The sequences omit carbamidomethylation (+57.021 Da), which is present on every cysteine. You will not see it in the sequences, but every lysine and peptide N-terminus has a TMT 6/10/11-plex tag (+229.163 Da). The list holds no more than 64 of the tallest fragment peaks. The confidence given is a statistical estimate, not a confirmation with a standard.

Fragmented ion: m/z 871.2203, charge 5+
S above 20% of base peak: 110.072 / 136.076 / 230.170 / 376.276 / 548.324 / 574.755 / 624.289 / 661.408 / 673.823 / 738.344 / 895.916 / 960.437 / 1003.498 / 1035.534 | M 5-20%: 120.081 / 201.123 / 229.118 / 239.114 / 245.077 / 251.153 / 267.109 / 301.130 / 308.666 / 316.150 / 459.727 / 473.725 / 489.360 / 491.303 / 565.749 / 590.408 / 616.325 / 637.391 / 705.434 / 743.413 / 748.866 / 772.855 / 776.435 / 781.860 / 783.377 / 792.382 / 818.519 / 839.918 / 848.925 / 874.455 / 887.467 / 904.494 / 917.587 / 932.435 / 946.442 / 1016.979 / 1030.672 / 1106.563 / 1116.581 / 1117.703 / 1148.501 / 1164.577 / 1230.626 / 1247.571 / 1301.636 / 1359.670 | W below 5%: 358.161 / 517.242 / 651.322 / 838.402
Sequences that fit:
1. RDDSNESDVVESLDEIYHTGTFAQIHEMQDLGDK [99%]
Bonds covered: 22 of 33
Protein match: Lon protease homolog, mitochondrial (LONP1, P36776)
Protein's organism: Homo sapiens
Matched peaks:
y1 +K: 376.276
y2 +D: 491.303
y3 +G: 548.324
y4 +L: 661.408
y5 +D: 776.435
y6 +Q: 904.494
y7 +M: 1035.534
y8 +E: 1164.577
y9 +H: 1301.636
y9++: 651.322
b2++ +RD: 251.153
b3 +D: 616.325
b3++: 308.666
b6 +SNE: 946.442
b6++: 473.725
b7++ +S: 517.242
b8 +D: 1148.501
b8++: 574.755
b9 +V: 1247.571
b9++: 624.289
b10++ +V: 673.823
b11++ +E: 738.344
b12++ +S: 781.860
b13++ +L: 838.402
b14++ +D: 895.916
b15++ +E: 960.437
b16++ +I: 1016.979
y6-NH3: 887.467
b8-H2O++: 565.749
b12-H2O++: 772.855
internal-SL: 201.123
internal-VE: 229.118
internal-HT: 239.114
internal-DE: 245.077
internal-HE: 267.109
internal-YH: 301.130
internal-VES: 316.150
internal-LDE: 358.161
imm(H): 110.072
imm(F): 120.081
imm(Y): 136.076
whole tag: 230.170
Further peaks fit a co-eluting peptide: AAELEMELNEHSLVIDTLK, charge 3, m/z 871.81; its peaks: y2 489.360, y3 590.408, y4 705.434, b5 743.413, y5 818.519, b6 874.455, y6 917.587, b7 1003.498, y7 1030.672, b8 1116.581, y8 1117.703, b9 1230.626, b10 1359.670

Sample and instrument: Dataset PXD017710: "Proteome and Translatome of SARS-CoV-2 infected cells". The sample material stems from Homo sapiens. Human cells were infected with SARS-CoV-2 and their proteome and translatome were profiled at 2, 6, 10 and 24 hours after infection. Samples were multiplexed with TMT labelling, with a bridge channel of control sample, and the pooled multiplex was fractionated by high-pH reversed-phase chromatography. Sample details: run type: fraction series; material: cells; fraction: 3. The proteins underwent trypsin digestion. Note that the data were acquired on Q Exactive HF with HCD fragmentation.